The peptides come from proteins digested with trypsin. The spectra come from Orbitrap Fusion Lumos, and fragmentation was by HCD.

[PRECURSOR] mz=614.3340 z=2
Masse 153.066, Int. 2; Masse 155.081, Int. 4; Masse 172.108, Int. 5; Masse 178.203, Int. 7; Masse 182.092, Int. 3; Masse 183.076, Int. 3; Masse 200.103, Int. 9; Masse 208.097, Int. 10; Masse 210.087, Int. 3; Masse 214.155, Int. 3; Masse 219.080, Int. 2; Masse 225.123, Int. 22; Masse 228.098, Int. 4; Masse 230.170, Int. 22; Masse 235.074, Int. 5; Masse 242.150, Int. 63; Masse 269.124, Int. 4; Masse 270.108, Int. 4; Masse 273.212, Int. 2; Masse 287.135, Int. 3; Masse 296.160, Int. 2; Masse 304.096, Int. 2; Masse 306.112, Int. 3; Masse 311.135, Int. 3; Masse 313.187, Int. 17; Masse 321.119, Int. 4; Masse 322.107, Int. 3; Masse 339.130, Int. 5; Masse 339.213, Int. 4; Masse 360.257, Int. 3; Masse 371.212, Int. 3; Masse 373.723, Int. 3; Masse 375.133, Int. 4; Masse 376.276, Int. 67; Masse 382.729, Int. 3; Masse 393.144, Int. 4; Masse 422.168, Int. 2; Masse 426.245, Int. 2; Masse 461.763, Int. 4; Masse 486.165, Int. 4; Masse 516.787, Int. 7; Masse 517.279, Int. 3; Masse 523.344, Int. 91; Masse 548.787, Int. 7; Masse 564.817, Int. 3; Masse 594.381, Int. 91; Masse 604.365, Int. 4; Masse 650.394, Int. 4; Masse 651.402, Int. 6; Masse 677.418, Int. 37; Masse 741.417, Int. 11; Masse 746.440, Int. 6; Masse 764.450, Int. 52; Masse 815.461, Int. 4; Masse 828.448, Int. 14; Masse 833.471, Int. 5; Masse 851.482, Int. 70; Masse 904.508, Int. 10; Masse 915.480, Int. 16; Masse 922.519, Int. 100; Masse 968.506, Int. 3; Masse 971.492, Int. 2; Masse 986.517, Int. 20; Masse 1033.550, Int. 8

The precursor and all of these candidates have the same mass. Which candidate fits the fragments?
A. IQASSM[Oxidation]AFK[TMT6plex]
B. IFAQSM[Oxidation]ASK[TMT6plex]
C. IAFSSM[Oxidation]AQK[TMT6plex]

A, peptide IQASSM[Oxidation]AFK[TMT6plex].

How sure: very high
Assignments:
376.28 y1
523.34 y2
594.38 y3
741.42 y4
371.21 y4^2+
828.45 y5
915.48 y6
986.52 y7
242.15 b2
313.19 b3
677.42 y4-64
339.21 y4-64^2+
764.45 y5-64
851.48 y6-64
922.52 y7-64
968.51 y7-18
548.79 y8-18^2+
225.12 b2-17
296.16 b3-17
214.16 a2
172.11 int QA-28
200.10 int QA
219.08 int M[Oxidation]A
235.07 int SM[Oxidation]
269.12 int QAS-18
287.14 int QAS
304.10 int SSM[Oxidation]-18
306.11 int SM[Oxidation]A
322.11 int SSM[Oxidation]
393.14 int ASSM[Oxidation]
230.17 cleaved tag